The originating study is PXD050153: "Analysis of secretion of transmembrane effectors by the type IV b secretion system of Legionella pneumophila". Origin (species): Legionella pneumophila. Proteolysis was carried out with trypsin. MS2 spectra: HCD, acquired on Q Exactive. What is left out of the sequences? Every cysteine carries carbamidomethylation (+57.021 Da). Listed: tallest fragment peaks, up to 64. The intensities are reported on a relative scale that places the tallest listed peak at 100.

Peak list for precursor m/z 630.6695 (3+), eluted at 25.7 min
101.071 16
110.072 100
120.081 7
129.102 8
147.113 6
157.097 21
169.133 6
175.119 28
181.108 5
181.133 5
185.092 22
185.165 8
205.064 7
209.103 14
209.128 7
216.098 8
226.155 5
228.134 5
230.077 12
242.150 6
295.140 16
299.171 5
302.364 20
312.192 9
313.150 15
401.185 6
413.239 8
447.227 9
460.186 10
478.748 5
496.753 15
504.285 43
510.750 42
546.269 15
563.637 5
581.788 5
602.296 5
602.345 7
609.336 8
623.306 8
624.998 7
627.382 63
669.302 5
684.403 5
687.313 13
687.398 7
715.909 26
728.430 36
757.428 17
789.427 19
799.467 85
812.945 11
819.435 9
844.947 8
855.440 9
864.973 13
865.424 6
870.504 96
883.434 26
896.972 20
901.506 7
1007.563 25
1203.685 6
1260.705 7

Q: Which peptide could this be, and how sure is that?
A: PSQM[Oxidation]GLGPVHAATPILER, probability 99%

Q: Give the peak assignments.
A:
101.071 → Imm-Q
110.072 → Imm-H
157.097 → a(2)
175.119 → y(1)
181.108 → int(HA-CO)
185.092 → b(2)
205.064 → int(M[Oxidation]G)
209.103 → int(HA)
209.128 → y(3)++
216.098 → int(SQ)
228.134 → int(GLG)
295.140 → b(3)-H2O
312.192 → int(TPI)
313.150 → b(3)
460.186 → b(4)
504.285 → y(9)++
510.750 → b(10)++
546.269 → b(11)++
581.788 → b(12)++
602.345 → y(11)++
609.336 → prec-CH4SO+++
623.306 → b(13)-H2O++
624.998 → prec-NH3+++
627.382 → y(5)
669.302 → b(7)-H2O
687.313 → b(7)
687.398 → y(13)++
715.909 → y(14)++
728.430 → y(6)
757.428 → y(15)-CH4SO++
789.427 → y(15)++
799.467 → y(7)
819.435 → b(9)-CH4SO
844.947 → y(16)-NH3++
855.440 → a(9)
864.973 → y(17)-CH4SO++
865.424 → b(9)-H2O
870.504 → y(8)
883.434 → b(9)
896.972 → y(17)++
1007.563 → y(9)
1203.685 → y(11)
1260.705 → y(12)